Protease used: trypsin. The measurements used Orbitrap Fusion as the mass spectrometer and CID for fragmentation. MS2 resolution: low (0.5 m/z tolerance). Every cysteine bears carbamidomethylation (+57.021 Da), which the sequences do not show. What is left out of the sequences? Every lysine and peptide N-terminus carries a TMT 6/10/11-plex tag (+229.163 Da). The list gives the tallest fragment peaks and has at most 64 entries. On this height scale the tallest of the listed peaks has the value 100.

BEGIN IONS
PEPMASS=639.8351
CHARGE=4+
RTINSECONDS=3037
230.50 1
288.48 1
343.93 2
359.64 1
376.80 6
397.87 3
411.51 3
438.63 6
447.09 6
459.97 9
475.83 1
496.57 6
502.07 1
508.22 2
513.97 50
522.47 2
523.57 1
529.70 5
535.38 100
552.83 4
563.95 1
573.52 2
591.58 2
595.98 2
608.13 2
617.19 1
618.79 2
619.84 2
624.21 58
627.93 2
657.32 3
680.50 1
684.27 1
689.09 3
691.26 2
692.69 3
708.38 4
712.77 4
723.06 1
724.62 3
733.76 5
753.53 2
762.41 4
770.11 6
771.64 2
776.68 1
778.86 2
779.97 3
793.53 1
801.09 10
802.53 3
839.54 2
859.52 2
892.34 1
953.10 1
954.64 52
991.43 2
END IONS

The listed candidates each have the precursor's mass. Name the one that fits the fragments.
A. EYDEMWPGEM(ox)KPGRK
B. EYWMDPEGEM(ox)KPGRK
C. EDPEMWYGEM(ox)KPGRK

B; EYWMDPEGEM(ox)KPGRK. Per candidate, the matched b and y ions number 8 for A, 16 for B and 11 for C.

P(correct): 0.98
Fragment matches:
* 459.97 = y8+++
* 535.38 = y10+++
* 573.52 = y11+++
* 689.09 = y8++
* 708.38 = b3
* 954.64 = b5